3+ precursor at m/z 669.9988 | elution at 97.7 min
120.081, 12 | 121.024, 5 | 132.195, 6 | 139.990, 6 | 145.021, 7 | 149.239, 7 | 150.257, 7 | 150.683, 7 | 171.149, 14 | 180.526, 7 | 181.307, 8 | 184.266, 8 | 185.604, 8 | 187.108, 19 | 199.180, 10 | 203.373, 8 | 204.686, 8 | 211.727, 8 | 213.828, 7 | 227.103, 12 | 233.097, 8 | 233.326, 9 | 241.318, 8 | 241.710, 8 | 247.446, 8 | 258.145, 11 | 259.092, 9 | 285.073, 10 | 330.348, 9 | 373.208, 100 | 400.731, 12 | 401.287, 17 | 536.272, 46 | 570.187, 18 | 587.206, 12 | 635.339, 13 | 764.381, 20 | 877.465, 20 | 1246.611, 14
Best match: EETMDLIAEVLEVYPEK, probability 0.90
Modified residues: none; Monoisotopic mass: 2006.9758 Da; Precursor error: -0.6 ppm; Intensity explained: 49%; Cleavages seen: 6 of 16; Protein: Nitrogenase protein alpha chain (THSYN_08880, A0A2K8U650); Residues: 7-23; Measured neutral mass: 2006.975 Da
Assigned peaks: y(3)+ (373.208) | y(4)+ (536.272) | y(6)+ (764.381) | y(7)+ (877.465) | y(3)++ (187.108) | y(5)+ (635.339) | internal PE (227.103) | y(2)-H2O+ (258.145) | b(2)+ (259.092) | internal TM (233.097)

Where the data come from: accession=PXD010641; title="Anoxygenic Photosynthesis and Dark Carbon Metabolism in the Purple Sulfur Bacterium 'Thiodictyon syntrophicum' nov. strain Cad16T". Sample organism: Candidatus Thiodictyon syntrophicum str. Cad16. Experimental condition: strain: Cad16T; genome: GCA_002813775.1; material: cells from in situ dialysis bag culture; medium: autotrophic Pfennig's medium II; setting: Lake Cadagno chemocline, in situ. The peptides result from digestion with trypsin. The spectra come from Q Exactive, and fragmentation was by HCD.